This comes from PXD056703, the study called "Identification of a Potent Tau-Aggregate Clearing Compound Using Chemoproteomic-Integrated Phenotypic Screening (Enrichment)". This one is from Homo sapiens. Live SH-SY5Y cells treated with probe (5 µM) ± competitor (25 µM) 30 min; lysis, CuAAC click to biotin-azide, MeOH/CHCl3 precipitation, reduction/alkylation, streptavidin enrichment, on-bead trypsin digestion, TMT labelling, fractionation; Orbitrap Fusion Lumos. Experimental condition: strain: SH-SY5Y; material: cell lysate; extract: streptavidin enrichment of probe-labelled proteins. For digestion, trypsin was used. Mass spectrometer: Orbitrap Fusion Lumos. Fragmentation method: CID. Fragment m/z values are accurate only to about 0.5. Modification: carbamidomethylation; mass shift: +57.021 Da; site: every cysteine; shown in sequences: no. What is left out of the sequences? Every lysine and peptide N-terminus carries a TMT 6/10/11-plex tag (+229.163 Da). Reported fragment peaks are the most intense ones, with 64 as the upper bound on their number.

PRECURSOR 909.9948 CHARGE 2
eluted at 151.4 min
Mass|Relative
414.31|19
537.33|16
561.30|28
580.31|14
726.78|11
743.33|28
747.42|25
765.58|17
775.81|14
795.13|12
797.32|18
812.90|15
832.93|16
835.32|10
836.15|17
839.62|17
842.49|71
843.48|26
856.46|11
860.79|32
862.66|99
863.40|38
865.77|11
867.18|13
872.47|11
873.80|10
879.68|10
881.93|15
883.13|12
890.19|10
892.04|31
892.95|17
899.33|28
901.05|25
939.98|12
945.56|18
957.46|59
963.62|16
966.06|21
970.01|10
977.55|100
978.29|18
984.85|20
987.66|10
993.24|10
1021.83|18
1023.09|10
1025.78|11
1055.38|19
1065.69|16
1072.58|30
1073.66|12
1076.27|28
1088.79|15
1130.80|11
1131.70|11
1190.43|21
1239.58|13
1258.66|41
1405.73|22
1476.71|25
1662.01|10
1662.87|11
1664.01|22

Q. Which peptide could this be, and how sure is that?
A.
1. IAFWDDVYGFK, 99%

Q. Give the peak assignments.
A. b6 at 977.55 | y5 at 842.49 | y6 at 957.46 | y8 at 1258.66 | y7 at 1072.58 | y4 at 743.33 | b3 at 561.30 | y5+i at 843.48 | b4 at 747.42 | p-18^2 at 901.05 | y10 at 1476.71 | y9 at 1405.73 | b2 at 414.31 | y3 at 580.31 | b8 at 1239.58 | y7+i at 1073.66

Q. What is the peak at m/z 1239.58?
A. The peak at m/z 1239.58 is b8: the first 8 residues (IAFWDDVY), charge 1+.

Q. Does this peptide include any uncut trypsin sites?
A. No, none.